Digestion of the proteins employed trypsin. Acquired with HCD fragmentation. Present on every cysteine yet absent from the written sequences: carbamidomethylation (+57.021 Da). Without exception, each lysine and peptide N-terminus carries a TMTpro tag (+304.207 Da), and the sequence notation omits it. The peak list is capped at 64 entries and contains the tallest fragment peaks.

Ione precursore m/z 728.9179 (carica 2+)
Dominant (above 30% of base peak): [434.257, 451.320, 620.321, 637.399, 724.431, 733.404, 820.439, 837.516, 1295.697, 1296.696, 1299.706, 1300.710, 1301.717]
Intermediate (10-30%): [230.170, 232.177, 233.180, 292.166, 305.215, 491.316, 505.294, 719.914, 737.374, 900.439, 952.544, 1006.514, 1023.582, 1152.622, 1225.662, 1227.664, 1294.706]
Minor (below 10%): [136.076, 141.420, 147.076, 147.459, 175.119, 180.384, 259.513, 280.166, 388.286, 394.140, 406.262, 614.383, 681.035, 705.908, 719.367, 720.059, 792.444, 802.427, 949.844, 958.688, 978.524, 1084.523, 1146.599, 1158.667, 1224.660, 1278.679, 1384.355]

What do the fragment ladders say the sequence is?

The precursor has m/z 728.9179 and charge 2+, which gives a neutral mass of 1455.821 Da.

The y series goes from the C-terminus, and its starting value is water plus a proton (19.018):
y1 451.320: +432.302 = K(+304.21)
y2 637.399: +186.079 = W
y3 724.431: +87.032 = S
y4 837.516: +113.085 = L/I
y5 952.544: +115.028 = D
y6 1023.582: +71.038 = A
The last y ion falls 433.25 short of MH+, which corresponds to E with the terminal +304.21

b series, N-terminal end first, starting from the mass of a proton (1.007):
b1 434.257: +433.250 = E with the terminal +304.21
b2 505.294: +71.037 = A
b3 620.321: +115.027 = D
b4 733.404: +113.083 = L/I
b5 820.439: +87.035 = S
b6 1006.514: +186.075 = W
The whole peptide (MH+ - H2O) lies 432.30 above the last b ion, matching K(+304.21)

The spectrum is assigned to EADLSWK, calculated mass 1455.822 Da. Telling L from I takes more than these masses.

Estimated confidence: confident, 99%
Peak assignments:
  305.215 intact tag
  406.262 a1
  434.257 b1
  451.320 y1
  505.294 b2
  620.321 b3
  637.399 y2
  719.914 parent-H2O²⁺
  724.431 y3
  733.404 b4
  792.444 a5
  802.427 b5-H2O
  820.439 b5
  837.516 y4
  952.544 y5
  978.524 a6
  1006.514 b6
  1023.582 y6